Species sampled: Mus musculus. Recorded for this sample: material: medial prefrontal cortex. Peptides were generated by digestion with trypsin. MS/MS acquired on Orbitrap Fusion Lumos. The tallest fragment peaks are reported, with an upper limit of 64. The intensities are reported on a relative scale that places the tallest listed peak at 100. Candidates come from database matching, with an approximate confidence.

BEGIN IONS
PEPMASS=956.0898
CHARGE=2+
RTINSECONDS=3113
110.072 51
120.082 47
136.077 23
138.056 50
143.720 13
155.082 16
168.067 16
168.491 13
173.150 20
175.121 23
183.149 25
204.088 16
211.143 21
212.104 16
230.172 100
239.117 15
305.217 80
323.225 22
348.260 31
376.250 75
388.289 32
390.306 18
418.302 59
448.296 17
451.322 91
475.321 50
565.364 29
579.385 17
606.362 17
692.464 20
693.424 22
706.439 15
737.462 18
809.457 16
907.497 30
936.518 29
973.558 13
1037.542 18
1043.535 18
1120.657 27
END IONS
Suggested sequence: (+304.21)-LFQENLGLLQK(+304.21) [confident, 99%]
Chemical formula: C76[13C]14H149N17[15N]4O23
Error: +8.6 ppm
Explained intensity: 34%
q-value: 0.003
Peak assignments:
ion	m/z
y1 +K(+304.21)	451.32
y2 +Q	579.39
y3 +L	692.46
b1 +(+304.21)-L	418.30
b2 +F	565.36
b3 +Q	693.42
b5 +EN	936.52
a1	390.31
Imm-F	120.08
cleaved tag	305.22